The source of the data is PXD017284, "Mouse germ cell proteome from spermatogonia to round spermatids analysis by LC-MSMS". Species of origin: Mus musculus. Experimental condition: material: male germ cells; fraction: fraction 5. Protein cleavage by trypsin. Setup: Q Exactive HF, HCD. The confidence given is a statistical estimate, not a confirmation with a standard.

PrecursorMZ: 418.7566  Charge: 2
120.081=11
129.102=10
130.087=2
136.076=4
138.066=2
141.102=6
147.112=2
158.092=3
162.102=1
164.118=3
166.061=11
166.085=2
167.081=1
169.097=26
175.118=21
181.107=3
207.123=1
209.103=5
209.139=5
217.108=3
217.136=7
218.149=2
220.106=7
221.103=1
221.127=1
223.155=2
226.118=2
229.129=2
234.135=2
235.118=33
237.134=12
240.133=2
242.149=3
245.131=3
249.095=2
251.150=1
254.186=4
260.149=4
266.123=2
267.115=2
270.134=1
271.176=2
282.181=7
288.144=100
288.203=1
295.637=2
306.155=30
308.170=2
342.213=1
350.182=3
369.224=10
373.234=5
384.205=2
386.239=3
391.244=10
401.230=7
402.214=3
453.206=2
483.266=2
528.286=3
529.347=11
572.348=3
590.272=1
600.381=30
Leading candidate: VHAGILAR
Conf.: strong
Lower-ranked matches: n/a
Mods: none; Chemical formula: C37H65N13O9; Bonds covered: 4 of 7; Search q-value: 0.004; Protein match: Bifunctional purine biosynthesis protein ATIC (Atic, Q9CWJ9); Residues: 72-79; Protein's organism: Mus musculus; Observed mass: 835.499 Da; Order not fixed by the main ion series: G4-A7
Labelled peaks: y1 at 175.12, y5 at 529.35, y6 at 600.38, y7(2+) at 369.22, b2 at 237.13, b3 at 308.17, y1-NH3 at 158.09, y2-NH3 at 229.13, y3-NH3 at 342.21, a2 at 209.14, int. AGI at 242.15, int. HAG at 266.12